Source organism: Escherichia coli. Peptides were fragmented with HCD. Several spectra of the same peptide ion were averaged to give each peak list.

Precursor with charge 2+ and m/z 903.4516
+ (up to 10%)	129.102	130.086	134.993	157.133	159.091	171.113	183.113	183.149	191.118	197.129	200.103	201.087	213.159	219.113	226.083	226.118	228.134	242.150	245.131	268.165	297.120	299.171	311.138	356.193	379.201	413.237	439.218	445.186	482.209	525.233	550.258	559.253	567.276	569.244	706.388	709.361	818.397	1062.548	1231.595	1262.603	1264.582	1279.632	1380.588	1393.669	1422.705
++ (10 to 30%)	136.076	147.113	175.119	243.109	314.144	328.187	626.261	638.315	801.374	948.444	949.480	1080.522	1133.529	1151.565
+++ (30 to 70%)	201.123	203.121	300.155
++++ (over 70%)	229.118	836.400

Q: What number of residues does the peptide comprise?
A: Residues: 17.

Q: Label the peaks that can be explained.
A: y1 147.113; y3 379.201; y4 482.209; y5 569.244; y6 626.261; y8 836.400; y9 949.480; y10 1080.522; y11 1151.565; y12 1279.632; y13 1393.669; b2 229.118; b3 300.155; b4 413.237; y1-H2O 129.102; y1-NH3 130.086; y8-H2O 818.397; y11-H2O 2+ 567.276; y12-NH3 1262.603; b6-NH3 638.315; b7-NH3 709.361; a2 201.123; int. LG 171.113; int. QA 200.103; int. LN 228.134; int. NQ 243.109; int. MI 245.131; int. PLG 268.165; int. ALN 299.171; int. NQA 314.144; int. LNQ 356.193; int. NQAM 445.186; int. PLGSCT 559.253

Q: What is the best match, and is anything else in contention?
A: DLALNQAMIPLGSCTMK
Match confidence: 0.99